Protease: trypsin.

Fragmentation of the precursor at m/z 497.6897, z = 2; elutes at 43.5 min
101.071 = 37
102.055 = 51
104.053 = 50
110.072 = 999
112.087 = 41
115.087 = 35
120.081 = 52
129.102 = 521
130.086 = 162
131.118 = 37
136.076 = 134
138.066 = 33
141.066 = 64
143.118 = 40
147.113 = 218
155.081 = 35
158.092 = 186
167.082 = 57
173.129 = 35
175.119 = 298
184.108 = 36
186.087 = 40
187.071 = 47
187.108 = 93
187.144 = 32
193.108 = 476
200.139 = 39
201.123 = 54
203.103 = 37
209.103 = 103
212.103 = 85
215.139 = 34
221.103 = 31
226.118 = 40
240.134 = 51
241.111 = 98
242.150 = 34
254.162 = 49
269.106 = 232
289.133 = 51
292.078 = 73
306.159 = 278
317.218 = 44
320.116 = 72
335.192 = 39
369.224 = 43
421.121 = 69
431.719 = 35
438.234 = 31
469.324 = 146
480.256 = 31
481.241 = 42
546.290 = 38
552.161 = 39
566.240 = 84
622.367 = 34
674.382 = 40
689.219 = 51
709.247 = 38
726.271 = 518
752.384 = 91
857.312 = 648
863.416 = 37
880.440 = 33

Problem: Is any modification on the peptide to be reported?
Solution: Yes. On the peptide: carbamidomethylation on C3.

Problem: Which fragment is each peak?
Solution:
175.119	y1
306.159	y2
566.240	y4
726.271	y5
857.312	y6
269.106	b2
689.219	b5
158.092	y1-17
289.133	y2-17
709.247	y5-17
241.111	a2
292.078	internal MC[Carbamidomethyl]
421.121	internal C[Carbamidomethyl]ME
552.161	internal MC[Carbamidomethyl]ME
102.055	imm. E
104.053	imm. M
110.072	imm. H
112.087	imm. R-17

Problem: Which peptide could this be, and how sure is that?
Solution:
1. HMC[Carbamidomethyl]MEMR | 0.99

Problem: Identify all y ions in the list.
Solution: y1, y2, y4, y5 and y6.

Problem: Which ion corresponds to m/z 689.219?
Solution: The annotation at m/z 689.219 is b5, which stands for the first 5 residues (HMCME), charge 1+.

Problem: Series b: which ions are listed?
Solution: b2 and b5.